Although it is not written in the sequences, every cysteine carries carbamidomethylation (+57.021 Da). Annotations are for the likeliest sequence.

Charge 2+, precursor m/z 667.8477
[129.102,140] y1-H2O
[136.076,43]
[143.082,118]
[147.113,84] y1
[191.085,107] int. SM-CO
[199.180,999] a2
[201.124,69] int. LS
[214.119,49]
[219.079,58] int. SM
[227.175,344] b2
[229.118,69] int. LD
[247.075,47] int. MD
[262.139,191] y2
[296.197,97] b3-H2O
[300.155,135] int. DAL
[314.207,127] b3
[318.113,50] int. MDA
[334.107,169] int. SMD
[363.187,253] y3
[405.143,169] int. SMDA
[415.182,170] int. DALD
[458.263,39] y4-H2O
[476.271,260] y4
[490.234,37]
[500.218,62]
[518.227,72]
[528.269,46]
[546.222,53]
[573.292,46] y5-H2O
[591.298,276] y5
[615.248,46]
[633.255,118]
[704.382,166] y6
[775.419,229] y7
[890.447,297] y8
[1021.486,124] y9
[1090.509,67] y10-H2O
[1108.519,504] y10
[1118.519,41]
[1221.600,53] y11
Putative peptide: LLSMDALDLTDK, 99%
Mods: none
Formula: C57H99N13O21S
Precursor mass error: +0.7 ppm
Intensity explained: 89%
Source protein: Apoptosis-associated speck-like protein containing a CARD (PYCARD, Q9ULZ3)
Species: Homo sapiens

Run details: Sample from Homo sapiens. Experimental condition: clinical group: histologically normal; time: adult; material: monocytes; extract: basic reversed-phase peptide fractionation; method: basic reversed-phase fractionation, LTQ Orbitrap Elite; fraction: 20. Ions fragmented via HCD.